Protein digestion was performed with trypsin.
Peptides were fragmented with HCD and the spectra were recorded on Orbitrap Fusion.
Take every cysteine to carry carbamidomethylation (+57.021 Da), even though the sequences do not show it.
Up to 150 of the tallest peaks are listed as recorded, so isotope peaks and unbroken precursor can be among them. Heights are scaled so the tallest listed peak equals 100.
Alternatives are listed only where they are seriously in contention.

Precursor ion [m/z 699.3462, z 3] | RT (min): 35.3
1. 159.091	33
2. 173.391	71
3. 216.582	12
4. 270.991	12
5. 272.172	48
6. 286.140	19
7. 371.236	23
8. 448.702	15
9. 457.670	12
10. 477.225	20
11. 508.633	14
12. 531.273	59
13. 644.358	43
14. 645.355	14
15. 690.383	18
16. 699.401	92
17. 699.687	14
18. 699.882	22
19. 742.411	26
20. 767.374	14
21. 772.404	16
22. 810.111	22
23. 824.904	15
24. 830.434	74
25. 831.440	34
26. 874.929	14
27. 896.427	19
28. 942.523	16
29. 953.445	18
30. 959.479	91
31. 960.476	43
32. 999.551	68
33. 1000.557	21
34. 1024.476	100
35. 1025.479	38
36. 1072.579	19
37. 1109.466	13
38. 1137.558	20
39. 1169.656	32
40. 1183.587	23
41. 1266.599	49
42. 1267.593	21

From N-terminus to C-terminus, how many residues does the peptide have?
The peptide has 19 residues.

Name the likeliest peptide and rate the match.
- HTGAVVSDEGAIEWLCVPR (0.99)

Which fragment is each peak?
1024.476 is b11 | 959.479 is y7 | 830.434 is y6 | 531.273 is y4 | 1266.599 is b13 | 272.172 is y2 | 644.358 is y5 | 960.476 is y7 13C | 1025.479 is b11 13C | 831.440 is y6 13C | 159.091 is imm(W) | 1183.587 is y10-NH3 | 371.236 is y3 | 1267.593 is b13 13C | 477.225 is b10++ | 1137.558 is b12 | 896.427 is b9 | 1072.579 is y8 | 953.445 is b10 | 448.702 is b9++ | 645.355 is y5 13C | 767.374 is b8

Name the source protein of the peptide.
Trehalase (FEAC_05640, A0A0D8FX71), residues 15 to 33.